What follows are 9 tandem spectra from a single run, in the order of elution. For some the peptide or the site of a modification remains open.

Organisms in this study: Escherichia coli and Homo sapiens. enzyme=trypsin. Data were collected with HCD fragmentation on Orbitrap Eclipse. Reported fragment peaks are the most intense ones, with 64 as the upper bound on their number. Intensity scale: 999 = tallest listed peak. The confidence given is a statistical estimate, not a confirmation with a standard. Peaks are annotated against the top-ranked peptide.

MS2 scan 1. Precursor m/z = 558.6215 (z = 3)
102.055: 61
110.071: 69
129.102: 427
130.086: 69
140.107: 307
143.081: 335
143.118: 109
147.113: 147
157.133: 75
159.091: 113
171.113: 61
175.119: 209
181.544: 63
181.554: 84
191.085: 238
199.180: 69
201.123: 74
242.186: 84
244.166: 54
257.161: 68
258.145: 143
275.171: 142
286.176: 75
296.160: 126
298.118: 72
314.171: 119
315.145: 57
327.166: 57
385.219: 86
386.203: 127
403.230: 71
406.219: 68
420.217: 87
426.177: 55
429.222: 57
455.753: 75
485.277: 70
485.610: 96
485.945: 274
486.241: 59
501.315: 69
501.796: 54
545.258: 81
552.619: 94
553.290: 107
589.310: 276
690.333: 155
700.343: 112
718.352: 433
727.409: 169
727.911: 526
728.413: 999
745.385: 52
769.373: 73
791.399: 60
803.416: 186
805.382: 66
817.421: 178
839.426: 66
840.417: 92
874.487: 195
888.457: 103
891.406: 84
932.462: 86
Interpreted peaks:
E immonium: 102.055
y(1)-H2O: 129.102
y(1)-NH3: 130.086
y(1): 147.113
W immonium: 159.091
y(2)-H2O: 257.161
y(2)-NH3: 258.145
y(2): 275.171
b(2)-NH3: 296.160
y(3)-H2O: 385.219
y(3)-NH3: 386.203
y(3): 403.230
b(7)-H2O(2+): 420.217
b(7)(2+): 429.222
p-H2O(3+): 552.619
y(4): 589.310
b(11)(2+): 700.343
y(5): 718.352
b(6)-NH3: 769.373
y(6): 817.421
b(7)-H2O: 839.426
b(7)-NH3: 840.417
y(7): 888.457
Candidate: QK[Propionyl]KESEAVEWQQK
Confidence: 0.80
Also possible: something else 0.20

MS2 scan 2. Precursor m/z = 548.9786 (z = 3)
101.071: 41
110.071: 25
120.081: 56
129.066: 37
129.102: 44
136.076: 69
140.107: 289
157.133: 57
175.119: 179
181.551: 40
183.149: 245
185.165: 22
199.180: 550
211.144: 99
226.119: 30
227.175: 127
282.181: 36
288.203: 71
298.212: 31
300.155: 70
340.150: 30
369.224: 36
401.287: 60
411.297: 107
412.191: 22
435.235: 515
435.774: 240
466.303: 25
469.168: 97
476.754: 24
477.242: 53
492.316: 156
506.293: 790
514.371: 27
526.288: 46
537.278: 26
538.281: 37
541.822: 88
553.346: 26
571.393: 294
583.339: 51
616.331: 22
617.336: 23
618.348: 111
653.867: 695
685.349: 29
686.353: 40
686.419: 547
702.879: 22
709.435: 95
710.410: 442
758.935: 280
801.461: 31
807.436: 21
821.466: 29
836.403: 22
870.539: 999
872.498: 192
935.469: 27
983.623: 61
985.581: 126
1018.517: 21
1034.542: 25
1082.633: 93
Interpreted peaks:
a(2): 101.071
F immonium: 120.081
b(2): 129.066
Y immonium: 136.076
y(1): 175.119
b(3): 226.119
int. APL: 282.181
y(3): 435.235
int. PLAK[Propionyl]: 466.303
y(7)(2+): 476.754
y(12)(3+): 506.293
y(8)(2+): 526.288
y(9)(2+): 618.348
y(10)(2+): 653.867
y(11)(2+): 710.410
y(12)(2+): 758.935
y(6)-NH3: 836.403
y(7)-NH3: 935.469
y(8)-NH3: 1034.542
Candidate: GAPLAK[Propionyl]VVFRDPYR
Confidence: 0.90
Protein match: Large ribosomal subunit protein uL2 (RPL8, P62917)

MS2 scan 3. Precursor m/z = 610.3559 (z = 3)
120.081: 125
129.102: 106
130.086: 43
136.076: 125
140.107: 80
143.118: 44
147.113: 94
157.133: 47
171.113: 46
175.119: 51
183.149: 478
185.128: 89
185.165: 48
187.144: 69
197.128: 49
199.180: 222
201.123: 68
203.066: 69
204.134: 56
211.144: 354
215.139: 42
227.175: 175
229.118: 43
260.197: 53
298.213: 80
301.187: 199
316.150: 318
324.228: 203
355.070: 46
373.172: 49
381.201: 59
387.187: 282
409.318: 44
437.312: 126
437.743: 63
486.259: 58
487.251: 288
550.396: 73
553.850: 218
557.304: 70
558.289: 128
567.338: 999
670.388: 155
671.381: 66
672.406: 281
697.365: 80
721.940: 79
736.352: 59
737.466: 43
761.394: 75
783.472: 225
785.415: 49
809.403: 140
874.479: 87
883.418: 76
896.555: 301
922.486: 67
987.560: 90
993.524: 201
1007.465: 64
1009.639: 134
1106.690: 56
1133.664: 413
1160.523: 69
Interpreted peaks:
y(1)-H2O: 129.102
y(1)-NH3: 130.086
y(1): 147.113
y(3)(2+): 187.144
b(2): 203.066
y(2): 260.197
b(3): 316.150
b(4): 387.187
b(5): 486.259
y(9)(2+): 567.338
y(11)(2+): 672.406
y(12)(2+): 721.940
y(6): 737.466
int. PK[Propionyl]DHQV: 761.394
y(9): 1133.664
Candidate: SDIAVPIPK[Propionyl]DHQVLIK
Confidence: 0.90
Protein match: Quinone oxidoreductase (CRYZ, Q08257)

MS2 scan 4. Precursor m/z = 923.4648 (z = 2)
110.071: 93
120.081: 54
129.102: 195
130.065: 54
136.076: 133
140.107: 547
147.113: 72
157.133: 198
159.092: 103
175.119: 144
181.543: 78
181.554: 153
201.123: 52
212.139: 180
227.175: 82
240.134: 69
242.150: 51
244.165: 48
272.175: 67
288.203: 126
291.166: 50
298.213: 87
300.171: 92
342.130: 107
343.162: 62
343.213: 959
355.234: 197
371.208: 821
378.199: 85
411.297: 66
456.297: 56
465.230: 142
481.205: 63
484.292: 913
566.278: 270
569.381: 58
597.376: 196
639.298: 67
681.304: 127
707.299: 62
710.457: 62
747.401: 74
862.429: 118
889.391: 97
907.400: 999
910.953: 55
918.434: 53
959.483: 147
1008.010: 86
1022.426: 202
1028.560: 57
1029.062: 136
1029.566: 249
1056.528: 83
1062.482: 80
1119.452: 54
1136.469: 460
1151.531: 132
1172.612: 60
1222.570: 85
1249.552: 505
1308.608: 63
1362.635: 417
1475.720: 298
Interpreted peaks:
y(1)-H2O: 129.102
y(1): 147.113
a(1): 157.133
W immonium: 159.092
int. LL: 227.175
int. WL-CO: 272.175
y(3): 291.166
int. WL: 300.171
int. DPE: 342.130
int. LND: 343.162
a(2): 343.213
b(2): 371.208
y(4): 378.199
a(3): 456.297
y(5): 465.230
b(3): 484.292
y(6): 566.278
a(4): 569.381
b(4): 597.376
y(7): 681.304
b(5): 710.457
y(9)-H2O: 889.391
y(9): 907.400
y(10): 1022.426
y(11)-NH3: 1119.452
y(11): 1136.469
y(12): 1249.552
y(13): 1362.635
y(14): 1475.720
Candidate: K[Propionyl]WLLLNDPEDTSSGSK
Confidence: 0.90
Protein match: Myoferlin (MYOF, Q9NZM1)

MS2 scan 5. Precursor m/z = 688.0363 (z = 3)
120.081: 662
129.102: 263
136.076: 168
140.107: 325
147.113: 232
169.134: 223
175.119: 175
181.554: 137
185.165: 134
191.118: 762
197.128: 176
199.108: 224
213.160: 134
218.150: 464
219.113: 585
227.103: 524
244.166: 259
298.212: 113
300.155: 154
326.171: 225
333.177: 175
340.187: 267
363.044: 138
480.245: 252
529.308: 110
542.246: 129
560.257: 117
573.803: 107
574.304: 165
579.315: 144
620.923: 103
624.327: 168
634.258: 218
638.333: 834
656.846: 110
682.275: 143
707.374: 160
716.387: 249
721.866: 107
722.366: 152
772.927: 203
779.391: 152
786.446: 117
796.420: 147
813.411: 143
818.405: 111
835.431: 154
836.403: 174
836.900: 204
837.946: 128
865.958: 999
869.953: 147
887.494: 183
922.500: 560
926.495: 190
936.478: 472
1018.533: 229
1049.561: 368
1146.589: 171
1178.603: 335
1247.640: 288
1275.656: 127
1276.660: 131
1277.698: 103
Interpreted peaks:
F immonium: 120.081
y(1)-H2O: 129.102
y(1): 147.113
a(2): 191.118
int. EP-CO: 199.108
b(2): 219.113
int. EP: 227.103
y(2): 244.166
int. LK[Propionyl]: 298.212
int. LGE: 300.155
y(4): 529.308
y(10)(2+): 573.803
y(11)(2+): 624.327
y(12)-H2O(2+): 707.374
y(12)(2+): 716.387
y(13)(2+): 772.927
y(7): 786.446
y(15)(2+): 865.958
y(8): 887.494
y(16)(2+): 922.500
y(9): 1018.533
y(10): 1146.589
y(11): 1247.640
b(11): 1276.660
Candidate: AFLGELK[Propionyl]TQMTSAVREPK
Confidence: 0.90
Protein match: DNA-dependent protein kinase catalytic subunit (PRKDC, P78527)

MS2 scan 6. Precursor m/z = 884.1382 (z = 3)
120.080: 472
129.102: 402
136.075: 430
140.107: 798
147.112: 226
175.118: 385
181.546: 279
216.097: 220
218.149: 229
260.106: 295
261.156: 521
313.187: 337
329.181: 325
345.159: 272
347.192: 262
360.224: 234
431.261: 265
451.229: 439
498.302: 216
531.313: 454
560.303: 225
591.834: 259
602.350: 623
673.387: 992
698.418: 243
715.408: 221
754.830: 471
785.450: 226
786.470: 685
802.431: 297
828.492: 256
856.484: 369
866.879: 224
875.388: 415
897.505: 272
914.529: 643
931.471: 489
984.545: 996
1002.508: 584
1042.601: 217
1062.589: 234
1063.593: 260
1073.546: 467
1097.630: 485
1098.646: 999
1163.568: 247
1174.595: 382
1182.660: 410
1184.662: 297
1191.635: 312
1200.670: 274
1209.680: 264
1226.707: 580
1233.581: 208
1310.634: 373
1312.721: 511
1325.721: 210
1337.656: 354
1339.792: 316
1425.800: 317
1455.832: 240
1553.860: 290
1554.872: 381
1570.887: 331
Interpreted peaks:
y(1)-H2O: 129.102
Y immonium: 136.075
y(1): 147.112
y(3): 261.156
y(4): 360.224
y(5): 431.261
y(6): 560.303
b(11)-H2O(2+): 591.834
y(7): 673.387
y(8): 802.431
y(9): 931.471
y(10): 1002.508
b(9): 1042.601
y(11): 1073.546
y(12): 1174.595
b(11)-H2O: 1182.660
b(11): 1200.670
y(13): 1337.656
Candidate: TAQPHPK[Propionyl]LLGTIYTAAEEIEAVGGK
Confidence: 0.90
Protein match: Hydroxysteroid dehydrogenase-like protein 2 (HSDL2, Q6YN16)

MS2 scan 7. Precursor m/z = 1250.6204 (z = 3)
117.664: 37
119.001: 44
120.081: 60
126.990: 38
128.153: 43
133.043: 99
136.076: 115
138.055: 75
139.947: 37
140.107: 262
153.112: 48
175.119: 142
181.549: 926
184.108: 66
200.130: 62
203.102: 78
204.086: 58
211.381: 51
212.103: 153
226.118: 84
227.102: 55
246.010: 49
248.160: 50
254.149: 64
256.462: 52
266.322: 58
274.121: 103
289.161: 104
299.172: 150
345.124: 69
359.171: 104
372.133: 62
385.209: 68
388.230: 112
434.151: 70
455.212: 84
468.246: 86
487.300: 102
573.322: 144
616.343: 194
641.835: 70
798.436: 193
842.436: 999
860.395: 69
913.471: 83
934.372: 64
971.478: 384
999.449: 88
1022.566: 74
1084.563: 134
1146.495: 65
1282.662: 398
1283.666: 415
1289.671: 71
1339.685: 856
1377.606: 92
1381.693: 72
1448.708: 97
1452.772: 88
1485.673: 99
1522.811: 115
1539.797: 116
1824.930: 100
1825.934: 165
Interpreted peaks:
F immonium: 120.081
C(cam) immonium: 133.043
y(1): 175.119
int. PN-CO: 184.108
b(2): 203.102
int. PN: 212.103
int. EP: 227.102
int. C[Carbamidomethyl]L: 274.121
y(2): 289.161
int. K[Propionyl]N: 299.172
b(3)-H2O: 345.124
int. PNF: 359.171
int. C[Carbamidomethyl]PN: 372.133
y(3): 388.230
int. C[Carbamidomethyl]LC[Carbamidomethyl]: 434.151
int. PEEV: 455.212
y(4): 487.300
y(5): 616.343
y(11)(2+): 641.835
y(7): 842.436
y(8): 971.478
y(9): 1084.563
y(11): 1282.662
y(11) iso1: 1283.666
y(12): 1339.685
y(13): 1452.772
y(14): 1539.797
y(17): 1824.930
y(17) iso1: 1825.934
Candidate: TTC[Carbamidomethyl]LC[Carbamidomethyl]PNFVNTGFIK[Propionyl]NPSTSLGPTLEPEEVVNR with an M+2 precursor
Confidence: 0.40
Also possible: something else 0.60

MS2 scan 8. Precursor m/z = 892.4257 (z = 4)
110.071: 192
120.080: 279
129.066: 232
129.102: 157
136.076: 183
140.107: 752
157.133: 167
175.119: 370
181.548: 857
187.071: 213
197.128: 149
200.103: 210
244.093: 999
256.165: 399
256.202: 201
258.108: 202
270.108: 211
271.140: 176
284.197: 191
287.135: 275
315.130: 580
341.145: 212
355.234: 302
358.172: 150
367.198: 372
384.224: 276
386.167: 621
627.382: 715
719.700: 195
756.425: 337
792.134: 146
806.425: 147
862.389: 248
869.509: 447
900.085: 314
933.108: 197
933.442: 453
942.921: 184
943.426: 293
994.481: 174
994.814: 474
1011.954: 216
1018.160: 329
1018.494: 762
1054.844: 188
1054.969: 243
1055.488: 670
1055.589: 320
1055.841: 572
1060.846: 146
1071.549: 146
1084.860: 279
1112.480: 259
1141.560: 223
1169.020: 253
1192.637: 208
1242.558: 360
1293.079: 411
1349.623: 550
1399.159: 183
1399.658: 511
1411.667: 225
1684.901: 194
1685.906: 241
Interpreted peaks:
H immonium: 110.071
F immonium: 120.080
b(2): 129.066
y(1): 175.119
int. AD: 187.071
int. AQ: 200.103
b(3): 244.093
int. ADA: 258.108
int. AAQ: 271.140
y(2)-NH3: 287.135
b(4): 315.130
a(5): 358.172
b(5): 386.167
y(5): 627.382
y(6): 756.425
y(20)(3+): 862.389
y(7): 869.509
y(21)(3+): 900.085
y(22)(3+): 933.108
y(22)(3+) iso1: 933.442
y(14)(2+): 942.921
y(14)(2+) iso1: 943.426
y(23)(3+): 994.814
y(24)(3+): 1018.494
y(16)(2+): 1054.969
y(8): 1055.589
y(26)(3+): 1084.860
y(17)(2+): 1112.480
y(18)(2+): 1169.020
y(9): 1192.637
y(19)(2+): 1242.558
y(20)(2+): 1293.079
y(21)(2+): 1349.623
y(22)(2+): 1399.159
y(22)(2+) iso1: 1399.658
Candidate: GADAAQAK[Carbamidomethyl]VLTFLDSHC[Carbamidomethyl]EC[Carbamidomethyl]NEHWLEPLLER
Confidence: 0.85
Also possible: something else 0.15
Protein match: Polypeptide N-acetylgalactosaminyltransferase 2 (GALNT2, Q10471)

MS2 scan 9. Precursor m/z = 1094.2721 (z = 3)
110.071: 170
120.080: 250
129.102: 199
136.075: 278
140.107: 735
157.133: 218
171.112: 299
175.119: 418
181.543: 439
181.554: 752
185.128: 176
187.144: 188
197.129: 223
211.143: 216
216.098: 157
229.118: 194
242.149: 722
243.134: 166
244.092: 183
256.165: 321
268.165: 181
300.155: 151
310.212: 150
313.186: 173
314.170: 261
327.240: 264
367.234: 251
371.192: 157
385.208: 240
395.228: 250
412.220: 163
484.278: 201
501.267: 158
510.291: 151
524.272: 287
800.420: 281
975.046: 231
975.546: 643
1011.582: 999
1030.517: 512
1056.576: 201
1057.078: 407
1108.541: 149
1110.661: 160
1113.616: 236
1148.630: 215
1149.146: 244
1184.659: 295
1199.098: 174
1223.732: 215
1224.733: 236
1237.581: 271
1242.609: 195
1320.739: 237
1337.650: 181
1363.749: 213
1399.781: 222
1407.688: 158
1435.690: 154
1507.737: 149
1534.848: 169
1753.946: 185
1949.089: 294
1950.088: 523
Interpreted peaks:
H immonium: 110.071
F immonium: 120.080
Y immonium: 136.075
b(2): 171.112
y(1): 175.119
int. ASG: 216.098
b(3): 242.149
int. AAL: 256.165
int. PVA: 268.165
int. LVP: 310.212
int. ALE: 314.170
int. AALE: 385.208
b(5): 484.278
b(9): 800.420
y(17)(2+): 975.046
y(17)(2+) iso1: 975.546
y(8): 1011.582
y(18)(2+): 1056.576
y(18)(2+) iso1: 1057.078
y(20)(2+): 1148.630
y(10): 1223.732
y(10) iso1: 1224.733
y(13): 1534.848
y(17): 1949.089
y(17) iso1: 1950.088
Candidate: VAALEASGTLAALYPVAFSSHLVPK[Propionyl]LAEELR with an M+1 precursor
Confidence: 0.40
Also possible: something else 0.60